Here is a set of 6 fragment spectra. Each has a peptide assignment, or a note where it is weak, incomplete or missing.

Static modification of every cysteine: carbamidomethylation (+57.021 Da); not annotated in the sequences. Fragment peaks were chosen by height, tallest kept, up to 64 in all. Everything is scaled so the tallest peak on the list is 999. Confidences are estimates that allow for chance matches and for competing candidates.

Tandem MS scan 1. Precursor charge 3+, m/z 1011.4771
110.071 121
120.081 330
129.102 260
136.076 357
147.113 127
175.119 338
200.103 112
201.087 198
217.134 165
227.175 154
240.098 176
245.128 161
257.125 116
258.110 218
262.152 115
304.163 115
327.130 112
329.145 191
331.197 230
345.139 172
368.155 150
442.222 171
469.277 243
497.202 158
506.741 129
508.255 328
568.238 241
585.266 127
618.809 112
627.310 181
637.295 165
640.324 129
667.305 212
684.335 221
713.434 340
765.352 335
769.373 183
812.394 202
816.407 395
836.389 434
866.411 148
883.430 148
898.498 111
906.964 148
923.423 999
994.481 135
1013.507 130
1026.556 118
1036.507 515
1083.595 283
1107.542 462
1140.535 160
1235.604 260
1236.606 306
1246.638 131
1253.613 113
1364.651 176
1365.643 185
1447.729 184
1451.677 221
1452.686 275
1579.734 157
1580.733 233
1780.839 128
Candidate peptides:
1. QQGAEAVQAQ[+0.9840]QLAEGASEQALSAQEGFER: 0.65
2. QQGAEAVQAQQ[+0.9840]LAEGASEQALSAQEGFER: 0.35
The site of the modification is ambiguous.
Fragment ions (top candidate):
110.071 121 ?
120.081 330 Imm-F
129.102 260 ?
136.076 357 ?
147.113 127 ?
175.119 338 y1
200.103 112 int(QA)
201.087 198 int(AE)
217.134 165 ?
227.175 154 ?
240.098 176 b2-NH3
245.128 161 ?
257.125 116 b2
258.110 218 int(Q[+0.9840]Q)
262.152 115 ?
304.163 115 y2
327.130 112 int(SEQ-H2O)
329.145 191 int(QAQ[+0.9840])
331.197 230 ?
345.139 172 int(SEQ)
368.155 150 b4-NH3
442.222 171 ?
469.277 243 ?
497.202 158 b5-NH3
506.741 129 ?
508.255 328 y4
568.238 241 b6-NH3
585.266 127 b6
618.809 112 ?
627.310 181 ?
637.295 165 y5
640.324 129 ?
667.305 212 b7-NH3
684.335 221 b7
713.434 340 ?
765.352 335 y6
769.373 183 ?
812.394 202 b8
816.407 395 ?
836.389 434 y7
866.411 148 b9-NH3
883.430 148 b9
898.498 111 ?
906.964 148 ?
923.423 999 y8
994.481 135 ?
1013.507 130 ?
1026.556 118 ?
1036.507 515 y9
1083.595 283 ?
1107.542 462 y10
1140.535 160 b11
1235.604 260 y11
1236.606 306 y11 isotope
1246.638 131 ?
1253.613 113 b12
1364.651 176 y12
1365.643 185 y12 isotope
1447.729 184 ?
1451.677 221 y13
1452.686 275 y28++
1579.734 157 y15
1580.733 233 y15 isotope
1780.839 128 ?

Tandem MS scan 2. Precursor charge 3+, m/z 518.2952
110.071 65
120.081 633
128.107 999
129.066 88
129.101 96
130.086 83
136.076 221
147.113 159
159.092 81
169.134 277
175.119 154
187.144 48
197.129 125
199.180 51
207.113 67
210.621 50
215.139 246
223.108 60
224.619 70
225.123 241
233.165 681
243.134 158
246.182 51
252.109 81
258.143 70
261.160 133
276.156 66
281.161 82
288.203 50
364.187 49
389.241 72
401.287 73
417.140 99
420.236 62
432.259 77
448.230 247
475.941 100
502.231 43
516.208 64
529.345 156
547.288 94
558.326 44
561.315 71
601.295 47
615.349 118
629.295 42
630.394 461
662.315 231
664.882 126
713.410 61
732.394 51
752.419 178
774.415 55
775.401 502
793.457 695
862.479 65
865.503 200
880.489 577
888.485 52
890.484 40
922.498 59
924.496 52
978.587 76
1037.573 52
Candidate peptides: no confident match

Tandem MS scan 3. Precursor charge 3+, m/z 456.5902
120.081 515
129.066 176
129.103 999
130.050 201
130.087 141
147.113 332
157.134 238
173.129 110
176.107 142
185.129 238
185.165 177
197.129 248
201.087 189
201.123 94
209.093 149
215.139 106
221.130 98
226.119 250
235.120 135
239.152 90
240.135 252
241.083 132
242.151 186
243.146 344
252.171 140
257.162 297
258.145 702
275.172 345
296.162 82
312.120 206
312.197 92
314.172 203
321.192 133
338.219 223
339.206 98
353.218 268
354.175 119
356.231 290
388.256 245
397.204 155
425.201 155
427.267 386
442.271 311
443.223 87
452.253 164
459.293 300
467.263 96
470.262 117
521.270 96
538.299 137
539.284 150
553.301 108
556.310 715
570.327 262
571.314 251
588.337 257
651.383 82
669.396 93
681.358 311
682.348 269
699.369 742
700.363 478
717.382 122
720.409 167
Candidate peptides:
1. NKLAELE[-18.0106]EALQK: 0.65
2. NKLAELEE[-18.0106]ALQK: 0.25
The site of the modification is ambiguous.
Fragment ions (top candidate):
120.081 515 ?
129.066 176 ?
129.103 999 y1-H2O
130.050 201 ?
130.087 141 y1-NH3
147.113 332 y1
157.134 238 int(LA-CO)
173.129 110 ?
176.107 142 ?
185.129 238 int(LA)
185.165 177 ?
197.129 248 ?
201.087 189 int(AE)
201.123 94 ?
209.093 149 ?
215.139 106 ?
221.130 98 ?
226.119 250 b2-NH3
235.120 135 ?
239.152 90 ?
240.135 252 ?
241.083 132 int(E[-18.0106]E)
242.151 186 int(LQ)
243.146 344 b2
252.171 140 ?
257.162 297 y2-H2O
258.145 702 y2-NH3
275.172 345 y2
296.162 82 int(LAE-H2O)
312.120 206 int(E[-18.0106]EA)
312.197 92 ?
314.172 203 int(LAE)
321.192 133 ?
338.219 223 b3-H2O
339.206 98 b3-NH3
353.218 268 ?
354.175 119 ?
356.231 290 b3
388.256 245 y3
397.204 155 ?
425.201 155 int(AELE[-18.0106])
427.267 386 b4
442.271 311 y4-NH3
443.223 87 ?
452.253 164 ?
459.293 300 y4
467.263 96 ?
470.262 117 ?
521.270 96 ?
538.299 137 b5-H2O
539.284 150 b5-NH3
553.301 108 ?
556.310 715 b5
570.327 262 y5-H2O
571.314 251 y5-NH3
588.337 257 y5
651.383 82 b6-H2O
669.396 93 b6
681.358 311 y6-H2O
682.348 269 y6-NH3
699.369 742 y6
700.363 478 ?
717.382 122 ?
720.409 167 ?

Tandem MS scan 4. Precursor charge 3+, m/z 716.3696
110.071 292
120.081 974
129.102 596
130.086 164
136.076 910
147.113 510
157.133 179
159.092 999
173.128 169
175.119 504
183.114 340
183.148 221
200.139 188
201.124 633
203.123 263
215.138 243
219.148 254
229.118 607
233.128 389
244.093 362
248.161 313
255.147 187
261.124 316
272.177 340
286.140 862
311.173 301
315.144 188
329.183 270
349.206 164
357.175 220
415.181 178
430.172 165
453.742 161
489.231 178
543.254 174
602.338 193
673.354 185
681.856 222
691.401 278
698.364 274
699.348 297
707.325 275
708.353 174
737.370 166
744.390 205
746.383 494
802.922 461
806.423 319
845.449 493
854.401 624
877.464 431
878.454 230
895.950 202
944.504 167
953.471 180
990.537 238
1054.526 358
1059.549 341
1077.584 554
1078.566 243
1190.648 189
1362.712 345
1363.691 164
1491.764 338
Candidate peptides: unidentified

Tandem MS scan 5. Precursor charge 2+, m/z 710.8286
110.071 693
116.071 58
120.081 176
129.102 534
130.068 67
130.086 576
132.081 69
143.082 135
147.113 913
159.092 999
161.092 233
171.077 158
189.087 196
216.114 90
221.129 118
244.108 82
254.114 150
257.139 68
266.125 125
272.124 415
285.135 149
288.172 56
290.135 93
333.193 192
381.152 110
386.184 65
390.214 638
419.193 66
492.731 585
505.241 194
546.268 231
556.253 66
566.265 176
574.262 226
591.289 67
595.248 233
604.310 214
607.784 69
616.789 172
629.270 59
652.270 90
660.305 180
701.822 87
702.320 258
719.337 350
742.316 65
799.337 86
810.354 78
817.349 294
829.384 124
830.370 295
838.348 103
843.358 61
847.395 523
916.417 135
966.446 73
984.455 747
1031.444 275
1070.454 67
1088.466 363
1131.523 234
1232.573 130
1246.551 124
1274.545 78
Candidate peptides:
1. TSTFHQDVDGWK: 0.99
Fragment ions:
110.071 693 Imm-H
116.071 58 ?
120.081 176 Imm-F
129.102 534 y1-H2O
130.068 67 ?
130.086 576 y1-NH3
132.081 69 ?
143.082 135 ?
147.113 913 y1
159.092 999 Imm-W
161.092 233 a2
171.077 158 b2-H2O
189.087 196 b2
216.114 90 int(GW-CO)
221.129 118 ?
244.108 82 int(GW)
254.114 150 ?
257.139 68 int(FH-CO)
266.125 125 int(HQ)
272.124 415 b3-H2O
285.135 149 int(FH)
288.172 56 ?
290.135 93 b3
333.193 192 y2
381.152 110 int(HQD)
386.184 65 int(TFH)
390.214 638 y3
419.193 66 b4-H2O
492.731 585 y8++
505.241 194 y4
546.268 231 a5
556.253 66 b5-H2O
566.265 176 y9++
574.262 226 b5
591.289 67 ?
595.248 233 ?
604.310 214 y5
607.784 69 y10-H2O++
616.789 172 y10++
629.270 59 ?
652.270 90 ?
660.305 180 y11++
701.822 87 precursor-H2O++
702.320 258 b6
719.337 350 y6
742.316 65 ?
799.337 86 b7-H2O
810.354 78 ?
817.349 294 b7
829.384 124 y7-H2O
830.370 295 y7-NH3
838.348 103 ?
843.358 61 ?
847.395 523 y7
916.417 135 b8
966.446 73 y8-H2O
984.455 747 y8
1031.444 275 b9
1070.454 67 b10-H2O
1088.466 363 b10
1131.523 234 y9
1232.573 130 y10
1246.551 124 a11
1274.545 78 b11

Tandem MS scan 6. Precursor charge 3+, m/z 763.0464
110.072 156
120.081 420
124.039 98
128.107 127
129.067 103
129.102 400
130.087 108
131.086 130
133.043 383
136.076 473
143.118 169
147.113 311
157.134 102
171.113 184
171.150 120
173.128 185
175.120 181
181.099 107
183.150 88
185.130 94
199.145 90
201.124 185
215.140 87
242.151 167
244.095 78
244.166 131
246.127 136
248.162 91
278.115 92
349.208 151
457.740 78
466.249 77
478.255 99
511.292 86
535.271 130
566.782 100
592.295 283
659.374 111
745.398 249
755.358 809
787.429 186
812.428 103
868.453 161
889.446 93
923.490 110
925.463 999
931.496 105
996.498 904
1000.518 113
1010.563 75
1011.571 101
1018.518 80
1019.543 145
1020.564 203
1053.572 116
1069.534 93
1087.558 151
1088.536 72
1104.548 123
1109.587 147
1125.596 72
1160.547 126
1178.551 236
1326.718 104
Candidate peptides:
1. [+42.0106]-IKDFLQGSSCIAGIYNETTK: 0.65
Fragment ions:
110.072 156 ?
120.081 420 Imm-F
124.039 98 ?
128.107 127 a1
129.067 103 int(AG)
129.102 400 y1-H2O
130.087 108 y1-NH3
131.086 130 ?
133.043 383 Imm-C(cam)
136.076 473 Imm-Y
143.118 169 int(GI-CO)
147.113 311 y1
157.134 102 int(IA-CO)
171.113 184 int(GI)
171.150 120 ?
173.128 185 ?
175.120 181 ?
181.099 107 ?
183.150 88 ?
185.130 94 int(IA)
199.145 90 ?
201.124 185 ?
215.140 87 ?
242.151 167 int(LQ)
244.095 78 int(NE)
244.166 131 ?
246.127 136 ?
248.162 91 y2
278.115 92 int(YN)
349.208 151 y3
457.740 78 b8-NH3++
466.249 77 b8++
478.255 99 y4
511.292 86 ?
535.271 130 ?
566.782 100 ?
592.295 283 y5
659.374 111 b5
745.398 249 ?
755.358 809 y6
787.429 186 b6
812.428 103 ?
868.453 161 y7
889.446 93 ?
923.490 110 ?
925.463 999 y8
931.496 105 b8
996.498 904 y9
1000.518 113 b9-H2O
1010.563 75 ?
1011.571 101 ?
1018.518 80 b9
1019.543 145 ?
1020.564 203 ?
1053.572 116 ?
1069.534 93 ?
1087.558 151 ?
1088.536 72 ?
1104.548 123 ?
1109.587 147 y10
1125.596 72 ?
1160.547 126 b10-H2O
1178.551 236 b10
1326.718 104 ?

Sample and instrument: The specimen is from Homo sapiens. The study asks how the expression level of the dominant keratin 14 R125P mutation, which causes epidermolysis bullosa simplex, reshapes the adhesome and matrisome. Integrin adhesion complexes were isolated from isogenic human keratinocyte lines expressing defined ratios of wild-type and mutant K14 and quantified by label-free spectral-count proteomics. The peptides come from proteins digested with trypsin. The spectra were recorded on Q Exactive HF.